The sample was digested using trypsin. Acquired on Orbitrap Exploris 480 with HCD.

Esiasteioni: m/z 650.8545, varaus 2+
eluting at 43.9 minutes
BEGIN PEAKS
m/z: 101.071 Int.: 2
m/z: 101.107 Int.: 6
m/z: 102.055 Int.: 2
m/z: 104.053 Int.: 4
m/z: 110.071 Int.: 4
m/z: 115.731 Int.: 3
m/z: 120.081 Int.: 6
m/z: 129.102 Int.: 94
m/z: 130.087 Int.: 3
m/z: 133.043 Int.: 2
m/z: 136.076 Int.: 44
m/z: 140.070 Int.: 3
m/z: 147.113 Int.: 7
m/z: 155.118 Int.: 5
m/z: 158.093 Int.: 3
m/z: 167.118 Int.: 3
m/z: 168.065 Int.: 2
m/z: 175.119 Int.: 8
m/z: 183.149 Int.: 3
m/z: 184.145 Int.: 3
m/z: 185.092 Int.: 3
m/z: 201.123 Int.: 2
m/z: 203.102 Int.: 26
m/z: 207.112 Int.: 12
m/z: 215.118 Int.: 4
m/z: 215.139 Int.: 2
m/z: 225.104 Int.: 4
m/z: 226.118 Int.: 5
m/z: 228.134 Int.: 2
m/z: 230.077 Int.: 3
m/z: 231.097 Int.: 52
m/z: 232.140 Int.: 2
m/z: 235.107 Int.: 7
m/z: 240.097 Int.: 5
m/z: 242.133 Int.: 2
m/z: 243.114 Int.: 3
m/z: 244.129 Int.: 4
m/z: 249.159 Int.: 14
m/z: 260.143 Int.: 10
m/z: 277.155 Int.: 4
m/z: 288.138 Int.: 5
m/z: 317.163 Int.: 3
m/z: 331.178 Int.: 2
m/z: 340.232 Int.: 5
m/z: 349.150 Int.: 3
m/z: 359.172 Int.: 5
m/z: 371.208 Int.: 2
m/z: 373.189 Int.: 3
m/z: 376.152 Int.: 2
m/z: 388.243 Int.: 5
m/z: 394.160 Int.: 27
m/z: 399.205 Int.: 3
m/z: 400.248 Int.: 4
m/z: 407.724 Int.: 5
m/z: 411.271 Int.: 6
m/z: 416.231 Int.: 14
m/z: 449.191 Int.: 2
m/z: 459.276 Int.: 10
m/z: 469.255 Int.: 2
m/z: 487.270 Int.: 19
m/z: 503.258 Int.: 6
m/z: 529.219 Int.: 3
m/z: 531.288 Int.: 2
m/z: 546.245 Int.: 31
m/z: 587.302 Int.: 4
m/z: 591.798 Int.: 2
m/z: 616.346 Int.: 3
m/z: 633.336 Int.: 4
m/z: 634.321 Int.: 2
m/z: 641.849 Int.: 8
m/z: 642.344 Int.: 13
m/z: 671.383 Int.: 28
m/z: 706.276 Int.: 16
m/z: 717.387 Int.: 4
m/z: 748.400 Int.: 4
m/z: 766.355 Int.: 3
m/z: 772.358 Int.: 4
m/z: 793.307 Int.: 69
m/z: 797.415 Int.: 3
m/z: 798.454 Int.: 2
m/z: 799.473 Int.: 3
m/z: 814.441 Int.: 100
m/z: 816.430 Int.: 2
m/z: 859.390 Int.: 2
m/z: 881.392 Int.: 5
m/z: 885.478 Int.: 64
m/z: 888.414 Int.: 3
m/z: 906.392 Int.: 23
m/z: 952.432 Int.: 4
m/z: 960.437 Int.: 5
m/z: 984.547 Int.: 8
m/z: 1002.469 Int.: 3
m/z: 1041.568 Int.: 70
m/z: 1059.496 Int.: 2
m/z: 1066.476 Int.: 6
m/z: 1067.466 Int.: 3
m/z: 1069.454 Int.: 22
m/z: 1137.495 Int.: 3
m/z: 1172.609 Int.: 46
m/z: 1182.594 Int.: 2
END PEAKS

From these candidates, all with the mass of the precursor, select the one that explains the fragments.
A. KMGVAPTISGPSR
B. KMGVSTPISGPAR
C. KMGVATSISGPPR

Candidate A. The b and y ions that match come to 15 for A, 13 for B and 11 for C.

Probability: 0.99
Matched peaks:
a1 101.107
imm. M 104.053
y1-NH3 158.093
y1 175.119
int. GVA 228.134
b2-H2O 242.133
b2-NH3 243.114
b2 260.143
int. MGV 288.138
b3 317.163
int. MGVA 359.172
b4-NH3 399.205
y8(2+) 407.724
b4 416.231
a5 459.276
b5-H2O 469.255
b5 487.270
y5 503.258
y6 616.346
p-H2O(2+) 641.849
p-NH3(2+) 642.344
y7 717.387
y8-NH3 797.415
b8 798.454
y8 814.441
b9 885.478
y10 984.547
y11 1041.568
y12 1172.609
Probably co-isolated: TEYISC(cam)PGC(cam)GR (2+, m/z 650.28): b2 231.097, y2 232.140, b3 394.160, y4 449.191, y5 546.245, y6 706.276, y7 793.307, y8 906.392, y9 1069.454